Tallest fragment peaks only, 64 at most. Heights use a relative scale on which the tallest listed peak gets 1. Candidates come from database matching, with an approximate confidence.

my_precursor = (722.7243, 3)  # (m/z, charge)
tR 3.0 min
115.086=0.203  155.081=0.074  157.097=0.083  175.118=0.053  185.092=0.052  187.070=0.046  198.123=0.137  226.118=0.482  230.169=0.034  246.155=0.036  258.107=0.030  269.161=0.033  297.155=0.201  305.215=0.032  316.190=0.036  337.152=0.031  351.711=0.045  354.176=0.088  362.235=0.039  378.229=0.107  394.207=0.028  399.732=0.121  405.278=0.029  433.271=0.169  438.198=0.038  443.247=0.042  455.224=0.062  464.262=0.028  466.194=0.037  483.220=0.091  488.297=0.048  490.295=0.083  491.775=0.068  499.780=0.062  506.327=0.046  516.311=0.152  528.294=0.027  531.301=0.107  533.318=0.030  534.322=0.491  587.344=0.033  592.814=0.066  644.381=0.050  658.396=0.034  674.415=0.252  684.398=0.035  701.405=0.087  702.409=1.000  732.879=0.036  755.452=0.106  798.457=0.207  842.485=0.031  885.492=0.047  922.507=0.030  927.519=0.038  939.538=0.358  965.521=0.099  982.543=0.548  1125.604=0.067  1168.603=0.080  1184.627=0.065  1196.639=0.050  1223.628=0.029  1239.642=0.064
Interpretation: [+304.2071]-GATPAPQAGEPSPGLGAR[+0.9840]AR, probability 0.90
Modifications: a TMTpro tag on the N-terminus and citrullination on R18
Formula: C86[13C]7H153N27[15N]2O30
Theoretical neutral mass: 2165.1514 Da
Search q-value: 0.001
Stretches of unproven order: P4-A5, P6-Q7, G9-E10, G16-R18
Fragment annotation: 155.081: int PG; 157.097: int PS-CO; 175.118: y1+; 185.092: int PS; 187.070: int GE; 198.123: int PQ-CO; 226.118: int PQ; 246.155: y2+; 258.107: int AGE; 297.155: int APQ; 305.215: cleaved tag; 354.176: int PQAG; 362.235: b1+; 394.207: int PAPQ; 399.732: y8++; 405.278: a2+; 433.271: b2+; 443.247: y9++; 483.220: int PQAGE; 491.775: y10++; 506.327: a3+; 516.311: b3-H2O+; 531.301: y5+; 534.322: b3+; 644.381: y6+; 674.415: a5+; 684.398: b5-H2O+; 701.405: y7+; 702.409: b5+; 732.879: y15++; 798.457: y8+; 885.492: y9+; 927.519: b7+; 965.521: y10-NH3+; 982.543: y10+; 1168.603: y12+; 1184.627: b10+; 1239.642: y13+

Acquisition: Sampled organism(s): Homo sapiens. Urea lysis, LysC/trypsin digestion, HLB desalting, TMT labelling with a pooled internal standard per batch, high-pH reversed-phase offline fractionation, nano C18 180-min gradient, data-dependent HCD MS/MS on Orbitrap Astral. Cleavage enzyme: trypsin. Which instrument and fragmentation? Orbitrap Astral and HCD.